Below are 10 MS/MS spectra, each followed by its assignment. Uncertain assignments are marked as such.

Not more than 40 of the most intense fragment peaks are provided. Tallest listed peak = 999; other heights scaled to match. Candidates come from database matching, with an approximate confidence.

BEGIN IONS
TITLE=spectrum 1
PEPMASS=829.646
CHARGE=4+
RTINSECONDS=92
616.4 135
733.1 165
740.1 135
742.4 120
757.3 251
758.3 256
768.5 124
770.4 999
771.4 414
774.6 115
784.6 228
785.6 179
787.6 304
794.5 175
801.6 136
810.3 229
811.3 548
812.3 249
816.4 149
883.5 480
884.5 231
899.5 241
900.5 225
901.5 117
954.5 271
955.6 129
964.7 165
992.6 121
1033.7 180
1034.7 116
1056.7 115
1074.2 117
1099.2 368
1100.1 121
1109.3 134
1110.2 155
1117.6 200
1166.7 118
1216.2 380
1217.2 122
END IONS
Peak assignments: 740.1 -> b13^2, 770.4 -> y6, 771.4 -> y6 M+1, 883.5 -> y7, 884.5 -> y7 M+1, 954.5 -> y8, 955.6 -> y8 M+1, 1099.2 -> b19^2, 1117.6 -> y9, 1216.2 -> b21^2
Top hit: NVAVFDTAFHQTM(ox)PEESYLYALPYSLYK selected as M+2, possible, 40%; else NVAVFDTAFH(ox)QTMPEESYLYALPYSLYK selected as M+2, unlikely, 10%
Positional isomers that this scan does not fully resolve.

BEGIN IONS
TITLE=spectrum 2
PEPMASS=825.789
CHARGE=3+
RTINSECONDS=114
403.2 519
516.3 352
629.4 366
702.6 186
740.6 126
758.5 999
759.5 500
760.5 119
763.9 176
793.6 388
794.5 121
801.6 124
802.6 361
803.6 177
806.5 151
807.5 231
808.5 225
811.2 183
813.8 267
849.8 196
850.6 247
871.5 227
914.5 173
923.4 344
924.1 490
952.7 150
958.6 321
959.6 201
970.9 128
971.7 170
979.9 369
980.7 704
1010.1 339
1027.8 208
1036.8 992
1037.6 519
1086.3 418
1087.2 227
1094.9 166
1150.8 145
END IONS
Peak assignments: 403.2 -> y3 or b4, 516.3 -> y4 or b5, 629.4 -> y5, 702.6 -> b13^2, 758.5 -> y6 or b7, 801.6 -> y14^2, 802.6 -> b15^2, 871.5 -> y7, 914.5 -> b17-H2O^2 or y16-H2O^2, 923.4 -> b17^2 or y16^2, 958.6 -> y8, 959.6 -> y8 M+1, 979.9 -> y17^2 or b18^2, 1027.8 -> b19-H2O^2 or y18-H2O^2, 1036.8 -> y18^2 or b19^2, 1086.3 -> b20^2, 1150.8 -> b21^2
Top hit: DVTSLLEDPKAYALSIELLVER selected as M+1, probable, 90%

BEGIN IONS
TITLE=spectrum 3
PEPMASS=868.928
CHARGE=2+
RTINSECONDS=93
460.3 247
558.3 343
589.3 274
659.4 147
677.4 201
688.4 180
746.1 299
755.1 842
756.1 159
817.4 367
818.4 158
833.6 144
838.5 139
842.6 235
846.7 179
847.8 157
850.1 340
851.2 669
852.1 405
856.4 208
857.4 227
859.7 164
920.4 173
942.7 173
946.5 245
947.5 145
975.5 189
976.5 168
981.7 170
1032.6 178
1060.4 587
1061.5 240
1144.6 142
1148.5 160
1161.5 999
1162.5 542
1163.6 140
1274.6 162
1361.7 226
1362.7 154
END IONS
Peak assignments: 460.3 -> y4, 558.3 -> b5-H2O, 589.3 -> y5, 659.4 -> b6-H2O, 677.4 -> b6, 688.4 -> y6, 755.1 -> y13^2, 817.4 -> y7, 818.4 -> y7 M+1, 859.7 -> precursor-H2O^2, 920.4 -> b8, 946.5 -> y8, 947.5 -> y8 M+1, 1060.4 -> y9, 1061.5 -> y9 M+1, 1144.6 -> y10-NH3, 1148.5 -> b10, 1161.5 -> y10, 1162.5 -> y10 M+1, 1274.6 -> y11, 1361.7 -> y12, 1362.7 -> y12 M+1
Top hit: DIFSLTNEEVQ(deam)ELAK, confident, 98%

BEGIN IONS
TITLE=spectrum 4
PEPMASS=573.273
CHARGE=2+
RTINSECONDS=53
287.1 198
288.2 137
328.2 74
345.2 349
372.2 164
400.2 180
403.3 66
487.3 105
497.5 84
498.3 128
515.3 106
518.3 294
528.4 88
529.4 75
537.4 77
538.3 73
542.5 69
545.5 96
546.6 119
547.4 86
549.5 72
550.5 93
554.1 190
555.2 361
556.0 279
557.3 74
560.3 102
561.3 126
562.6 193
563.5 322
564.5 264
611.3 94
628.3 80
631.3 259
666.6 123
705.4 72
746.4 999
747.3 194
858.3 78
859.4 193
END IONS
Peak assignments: 287.1 -> b3, 288.2 -> y2, 372.2 -> a4, 400.2 -> b4, 403.3 -> y3, 487.3 -> y8^2, 515.3 -> b5, 518.3 -> y4, 611.3 -> b6-NH3, 628.3 -> b6, 631.3 -> y5, 746.4 -> y6, 747.3 -> y6 M+1, 858.3 -> b8, 859.4 -> y7
Top hit: N(deam)GNIDLDDLR, probable, 90%; else NGN(deam)IDLDDLR, unlikely, 5%
Positional isomers that this scan does not fully resolve.

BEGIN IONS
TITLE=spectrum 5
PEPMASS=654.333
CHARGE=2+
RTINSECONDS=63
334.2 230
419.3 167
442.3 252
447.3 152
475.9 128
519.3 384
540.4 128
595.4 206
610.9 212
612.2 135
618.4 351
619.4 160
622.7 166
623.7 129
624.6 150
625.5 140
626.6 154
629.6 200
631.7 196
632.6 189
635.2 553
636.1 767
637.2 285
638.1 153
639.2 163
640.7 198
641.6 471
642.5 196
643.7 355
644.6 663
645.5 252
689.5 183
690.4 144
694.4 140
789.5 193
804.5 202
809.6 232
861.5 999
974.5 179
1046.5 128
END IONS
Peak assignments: 334.2 -> b3, 419.3 -> a4, 447.3 -> b4, 519.3 -> y5, 618.4 -> y6, 619.4 -> y6 M+1, 689.5 -> y7, 789.5 -> b8, 804.5 -> y8, 861.5 -> y9, 974.5 -> y10, 1046.5 -> b11
Top hit: FN(deam)AIGDAVSAVSR, confident, 98%

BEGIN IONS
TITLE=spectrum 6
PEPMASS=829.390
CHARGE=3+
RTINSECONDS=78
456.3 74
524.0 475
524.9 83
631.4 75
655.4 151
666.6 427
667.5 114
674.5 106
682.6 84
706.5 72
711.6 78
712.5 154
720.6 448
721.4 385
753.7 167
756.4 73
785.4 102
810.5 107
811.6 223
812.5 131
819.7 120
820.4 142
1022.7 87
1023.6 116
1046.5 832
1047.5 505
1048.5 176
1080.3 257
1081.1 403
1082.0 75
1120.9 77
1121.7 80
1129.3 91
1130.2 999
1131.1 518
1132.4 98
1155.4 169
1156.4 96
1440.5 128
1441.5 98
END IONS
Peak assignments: 524.0 -> y9^2, 655.4 -> b12^2, 666.6 -> y12^2, 682.6 -> y18^3, 711.6 -> b13-H2O^2, 720.6 -> b13^2 or y19^3, 753.7 -> y20^3, 820.4 -> y7, 1046.5 -> y9, 1047.5 -> y9 M+1, 1080.3 -> y19^2, 1120.9 -> y20-H2O^2, 1130.2 -> y20^2, 1155.4 -> b10, 1156.4 -> b10 M+1, 1440.5 -> b13, 1441.5 -> b13 M+1
Top hit: NIVDGN(deam)HQM(ox)EPGMPESFNVLLK, unlikely, 35%; else NIVDGNHQ(deam)M(ox)EPGMPESFNVLLK, unlikely, 30%; else N(deam)IVDGNHQM(ox)EPGMPESFNVLLK, unlikely, 10%; else NIVDGN(deam)H(ox)QMEPGMPESFNVLLK, unlikely, 5%
Positional isomers that this scan does not fully resolve.

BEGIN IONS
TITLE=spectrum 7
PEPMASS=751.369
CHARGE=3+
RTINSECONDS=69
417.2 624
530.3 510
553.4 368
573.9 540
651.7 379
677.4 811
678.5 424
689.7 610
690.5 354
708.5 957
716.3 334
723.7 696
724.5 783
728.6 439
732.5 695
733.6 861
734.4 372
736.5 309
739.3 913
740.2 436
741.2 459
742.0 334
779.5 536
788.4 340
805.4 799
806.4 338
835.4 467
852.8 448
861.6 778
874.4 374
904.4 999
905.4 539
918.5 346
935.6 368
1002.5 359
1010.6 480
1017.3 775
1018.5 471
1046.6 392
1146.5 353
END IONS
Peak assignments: 708.5 -> y13^2, 835.4 -> b8, 852.8 -> b16^2, 874.4 -> y8, 1002.5 -> y9
Top hit: SYLADDGIIDNAQDNVNATLK selected as M+2, possible, 60%

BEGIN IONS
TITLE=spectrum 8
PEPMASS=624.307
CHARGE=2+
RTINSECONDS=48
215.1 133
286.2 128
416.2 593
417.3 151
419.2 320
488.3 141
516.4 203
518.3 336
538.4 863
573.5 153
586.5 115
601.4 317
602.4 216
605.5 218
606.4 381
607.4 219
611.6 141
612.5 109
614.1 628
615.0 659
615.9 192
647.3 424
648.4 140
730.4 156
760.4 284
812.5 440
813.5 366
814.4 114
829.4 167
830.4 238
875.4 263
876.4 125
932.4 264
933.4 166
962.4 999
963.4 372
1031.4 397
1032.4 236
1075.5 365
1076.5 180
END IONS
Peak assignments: 286.2 -> b3, 419.2 -> y3, 488.3 -> b5, 518.3 -> y4, 538.4 -> y9^2, 601.4 -> b6, 615.0 -> precursor-H2O^2, 647.3 -> y5, 648.4 -> y5 M+1, 730.4 -> b7, 760.4 -> y6, 829.4 -> b8, 875.4 -> y7, 876.4 -> y7 M+1, 962.4 -> y8, 963.4 -> y8 M+1, 1075.5 -> y9, 1076.5 -> y9 M+1
Top hit: TAISDLEVEN(deam)R, probable, 95%

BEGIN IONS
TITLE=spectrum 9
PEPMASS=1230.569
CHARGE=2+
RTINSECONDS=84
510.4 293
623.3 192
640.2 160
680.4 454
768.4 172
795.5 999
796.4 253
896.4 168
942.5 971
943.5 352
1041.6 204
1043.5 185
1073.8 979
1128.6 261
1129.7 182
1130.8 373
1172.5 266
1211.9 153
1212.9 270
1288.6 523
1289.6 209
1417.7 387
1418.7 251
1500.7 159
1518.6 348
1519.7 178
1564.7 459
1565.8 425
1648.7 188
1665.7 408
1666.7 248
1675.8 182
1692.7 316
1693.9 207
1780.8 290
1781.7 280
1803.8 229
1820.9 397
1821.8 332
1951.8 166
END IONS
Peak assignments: 510.4 -> y4, 623.3 -> b6-NH3 or y5, 640.2 -> b6, 680.4 -> y6, 768.4 -> b7, 795.5 -> y7, 796.4 -> y7 M+1, 896.4 -> b8, 942.5 -> y8, 943.5 -> y8 M+1, 1041.6 -> y9, 1043.5 -> b9, 1073.8 -> y18^2, 1128.6 -> y10, 1129.7 -> y10 M+1, 1130.8 -> y19^2, 1172.5 -> b10, 1288.6 -> y11, 1289.6 -> y11 M+1, 1417.7 -> y12, 1418.7 -> y12 M+1, 1500.7 -> b13-H2O, 1518.6 -> b13, 1519.7 -> b13 M+1, 1564.7 -> y13, 1565.8 -> y13 M+1, 1648.7 -> b14-NH3, 1665.7 -> b14, 1666.7 -> b14 M+1, 1675.8 -> y14-NH3, 1692.7 -> y14, 1693.9 -> y14 M+1, 1780.8 -> b15, 1781.7 -> b15 M+1, 1803.8 -> y15-NH3, 1820.9 -> y15, 1821.8 -> y15 M+1
Top hit: AENPDIQQFEC(cam)SVFN(deam)GIYVTK, confident, 99%

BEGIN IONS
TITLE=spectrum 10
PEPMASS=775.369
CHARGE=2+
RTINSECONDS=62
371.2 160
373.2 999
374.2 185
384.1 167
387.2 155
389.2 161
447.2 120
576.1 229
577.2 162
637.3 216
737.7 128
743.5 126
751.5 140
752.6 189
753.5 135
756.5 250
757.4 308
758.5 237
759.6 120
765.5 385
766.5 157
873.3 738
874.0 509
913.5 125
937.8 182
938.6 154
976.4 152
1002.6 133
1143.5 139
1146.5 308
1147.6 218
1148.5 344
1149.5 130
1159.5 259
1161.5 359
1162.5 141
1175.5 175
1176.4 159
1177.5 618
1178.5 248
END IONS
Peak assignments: none made
Top hit: none found

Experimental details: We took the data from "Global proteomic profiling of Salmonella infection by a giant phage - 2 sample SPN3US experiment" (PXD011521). The study profiles the proteome of Salmonella enterica serovar Typhimurium cells infected with the giant phage SPN3US. It compares them with an uninfected culture at 20 minutes post infection. Each sample's gel lane was cut into six slices that were analysed separately. The digesting enzyme was trypsin. The experiment used LTQ Orbitrap Velos as its mass spectrometer. Fragment m/z values are accurate only to about 0.5.